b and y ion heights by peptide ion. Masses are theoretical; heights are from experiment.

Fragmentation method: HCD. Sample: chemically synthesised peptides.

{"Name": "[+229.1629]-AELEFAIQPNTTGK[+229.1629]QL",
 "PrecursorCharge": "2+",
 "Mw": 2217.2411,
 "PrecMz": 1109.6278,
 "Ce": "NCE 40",
 "ions": [[301.207,40,"b1+"],[430.250,100,"b2+"],[543.334,42,"b3+"],[617.418,8,"y3+"],[672.377,86,"b4+"],[674.440,17,"y4+"],[775.488,9,"y5+"],[819.445,49,"b5+"],[876.535,5,"y6+"],[890.482,43,"b6+"],[990.578,2,"y7+"],[1003.566,10,"b7+"],[1087.631,16,"y8+"],[1131.625,4,"b8+"],[1215.689,1,"y9+"]]}

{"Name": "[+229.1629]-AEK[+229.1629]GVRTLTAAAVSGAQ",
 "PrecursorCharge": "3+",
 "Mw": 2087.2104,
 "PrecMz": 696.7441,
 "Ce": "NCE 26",
 "ions": [[147.076,19,"y1+"],[218.114,6,"y2+"],[275.135,6,"y3+"],[362.167,12,"y4+"],[430.250,2,"b2+"],[461.235,2,"y5+"],[743.461,6,"b10++"],[778.980,27,"b11++"],[814.498,94,"b12++"],[864.033,100,"b13++"],[907.549,46,"b14++"],[936.059,54,"b15++"],[971.578,65,"b16++"]]}

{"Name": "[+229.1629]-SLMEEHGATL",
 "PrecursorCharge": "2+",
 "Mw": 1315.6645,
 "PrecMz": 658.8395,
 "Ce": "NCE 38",
 "ions": [[132.102,2,"y1+"],[233.150,11,"y2+"],[317.202,9,"b1+"],[430.286,15,"b2+"],[478.739,77,"b6++"],[507.250,100,"b7++"],[542.768,24,"b8++"],[561.327,19,"b3+"],[690.369,44,"b4+"],[819.412,92,"b5+"],[956.471,3,"b6+"],[1013.492,2,"b7+"]]}

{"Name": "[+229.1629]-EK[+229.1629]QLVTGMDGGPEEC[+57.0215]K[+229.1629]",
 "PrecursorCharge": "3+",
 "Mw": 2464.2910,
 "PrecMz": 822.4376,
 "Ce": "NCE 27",
 "ions": [[359.213,12,"b1+"],[376.276,12,"y1+"],[422.768,6,"b3++"],[446.226,24,"y5++"],[474.737,5,"y6++"],[479.310,19,"b4++"],[503.247,5,"y7++"],[528.845,47,"b5++"],[536.306,19,"y2+"],[560.761,5,"y8++"],[579.368,30,"b6++"],[607.879,19,"b7++"],[654.792,5,"y10++"],[665.349,15,"y3+"],[673.399,24,"b8++"],[705.316,5,"y11++"],[730.913,100,"b9++"],[759.424,15,"b10++"],[787.934,46,"b11++"],[794.392,8,"y4+"],[891.444,22,"y5+"],[900.982,9,"b13++"],[948.466,8,"y6+"],[957.613,3,"b4+"],[965.503,7,"b14++"],[1005.487,33,"y7+"],[1045.519,4,"b15++"],[1054.050,4,"y15++"],[1056.682,5,"b5+"],[1120.514,10,"y8+"],[1251.555,2,"y9+"],[1308.576,6,"y10+"],[1409.624,4,"y11+"],[1460.818,3,"b9+"]]}

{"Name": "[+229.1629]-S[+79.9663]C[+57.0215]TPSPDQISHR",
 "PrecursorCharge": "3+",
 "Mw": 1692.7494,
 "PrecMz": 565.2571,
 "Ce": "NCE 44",
 "ions": [[156.593,5,"y2++"],[175.119,100,"y1+"],[200.109,3,"y3++"],[312.178,21,"y2+"],[378.193,2,"y6++"],[397.169,23,"b1+"],[399.210,64,"y3+"],[426.720,7,"y7++"],[512.294,37,"y4+"],[557.199,7,"b2+"],[640.353,63,"y5+"],[658.247,15,"b3+"],[755.379,42,"y6+"],[842.332,5,"b5+"],[852.432,51,"y7+"],[939.464,9,"y8+"],[1036.517,4,"y9+"]]}

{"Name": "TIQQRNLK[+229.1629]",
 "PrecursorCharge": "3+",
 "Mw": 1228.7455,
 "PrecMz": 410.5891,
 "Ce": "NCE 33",
 "ions": [[215.139,5,"b2+"],[376.276,9,"y1+"],[380.256,3,"y4++"],[444.285,13,"y5++"],[489.360,2,"y2+"],[508.314,100,"y6++"],[564.856,9,"y7++"],[603.403,3,"y3+"]]}

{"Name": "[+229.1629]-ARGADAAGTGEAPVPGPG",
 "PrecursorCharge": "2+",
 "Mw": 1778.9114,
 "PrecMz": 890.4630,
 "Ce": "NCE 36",
 "ions": [[173.092,100,"y2+"],[230.114,43,"y3+"],[327.166,87,"y4+"],[426.235,1,"y5+"],[457.308,2,"b2+"],[500.772,3,"b9++"],[523.287,1,"y6+"],[529.283,5,"b10++"],[593.804,38,"b11++"],[629.323,45,"b12++"],[677.849,18,"b13++"],[700.394,29,"b5+"],[727.383,10,"b14++"],[771.431,2,"b6+"],[804.421,1,"b16++"],[842.468,2,"b7+"],[899.490,2,"b8+"],[1000.537,1,"b9+"],[1057.559,2,"b10+"],[1186.601,15,"b11+"],[1257.639,11,"b12+"],[1354.691,2,"b13+"],[1453.760,11,"b14+"]]}

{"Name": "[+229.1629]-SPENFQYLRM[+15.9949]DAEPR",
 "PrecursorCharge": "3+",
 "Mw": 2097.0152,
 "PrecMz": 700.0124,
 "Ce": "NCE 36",
 "ions": [[175.119,13,"y1+"],[272.172,100,"y2+"],[317.202,16,"b1+"],[472.251,21,"y4+"],[543.298,7,"b3+"],[587.278,3,"y5+"],[657.341,13,"b4+"],[682.862,4,"b9++"],[804.409,6,"b5+"],[813.893,7,"b11++"],[849.411,2,"b12++"],[891.417,3,"y14++"],[913.933,12,"b13++"],[932.468,9,"b6+"],[962.459,1,"b14++"],[1095.531,4,"b7+"],[1208.615,2,"b8+"]]}

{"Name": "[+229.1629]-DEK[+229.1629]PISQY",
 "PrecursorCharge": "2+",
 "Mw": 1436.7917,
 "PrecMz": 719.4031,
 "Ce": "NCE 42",
 "ions": [[182.081,10,"y1+"],[310.140,4,"y2+"],[345.197,97,"b1+"],[397.172,5,"y3+"],[464.779,38,"b4++"],[474.240,100,"b2+"],[521.321,43,"b5++"],[564.837,30,"b6++"],[607.309,20,"y5+"],[628.866,10,"b7++"],[831.498,27,"b3+"],[928.550,13,"b4+"],[964.567,13,"y6+"],[1041.635,5,"b5+"],[1093.609,10,"y7+"]]}

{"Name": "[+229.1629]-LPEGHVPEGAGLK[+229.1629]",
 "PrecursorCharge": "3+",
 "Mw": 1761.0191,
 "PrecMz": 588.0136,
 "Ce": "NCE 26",
 "ions": [[343.254,3,"b1+"],[376.276,8,"y1+"],[382.219,91,"b5++"],[431.753,51,"b6++"],[450.771,100,"y7++"],[489.360,3,"y2+"],[500.305,9,"y8++"],[544.801,5,"b8++"],[546.381,12,"y3+"],[569.350,4,"b3+"],[573.311,3,"b9++"],[597.346,3,"y10++"],[608.830,5,"b10++"],[617.418,4,"y4+"],[626.371,8,"b4+"],[637.341,3,"b11++"],[674.440,14,"y5+"],[693.883,1,"b12++"],[710.393,1,"y12++"],[763.430,16,"b5+"],[803.482,5,"y6+"],[862.498,36,"b6+"],[900.535,54,"y7+"]]}

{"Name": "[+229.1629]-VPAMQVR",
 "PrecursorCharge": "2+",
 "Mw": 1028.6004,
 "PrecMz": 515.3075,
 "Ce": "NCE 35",
 "ions": [[175.119,28,"y1+"],[274.187,3,"y2+"],[329.239,48,"b1+"],[351.192,2,"y6++"],[402.246,2,"y3+"],[497.328,23,"b3+"],[533.286,2,"y4+"],[604.324,4,"y5+"],[628.369,19,"b4+"],[701.376,100,"y6+"],[756.428,19,"b5+"],[855.496,5,"b6+"]]}

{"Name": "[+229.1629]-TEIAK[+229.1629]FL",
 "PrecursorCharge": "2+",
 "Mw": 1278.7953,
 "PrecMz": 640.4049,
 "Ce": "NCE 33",
 "ions": [[279.170,2,"y2+"],[331.218,47,"b1+"],[460.260,72,"b2+"],[501.323,100,"b5++"],[573.345,44,"b3+"],[574.858,83,"b6++"],[636.428,37,"y3+"],[644.382,36,"b4+"],[707.465,42,"y4+"],[820.549,34,"y5+"],[949.592,23,"y6+"]]}

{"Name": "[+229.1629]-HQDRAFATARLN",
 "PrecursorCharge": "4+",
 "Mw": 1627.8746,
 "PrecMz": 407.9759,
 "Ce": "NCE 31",
 "ions": [[133.061,10,"y1+"],[184.118,22,"b1++"],[248.147,5,"b2++"],[256.143,7,"b4+++"],[279.822,12,"b5+++"],[305.661,4,"b3++"],[328.845,21,"b6+++"],[352.524,9,"b7+++"],[367.229,22,"b1+"],[383.712,22,"b4++"],[402.246,22,"y3+"],[419.230,40,"b5++"],[461.920,20,"b10+++"],[473.283,63,"y4+"],[492.764,100,"b6++"],[510.291,7,"y9++"],[528.283,62,"b7++"],[567.804,9,"y10++"],[574.331,43,"y5+"],[578.807,7,"b8++"],[610.315,8,"b3+"],[614.325,7,"b9++"],[631.834,6,"y11++"],[645.368,15,"y6+"]]}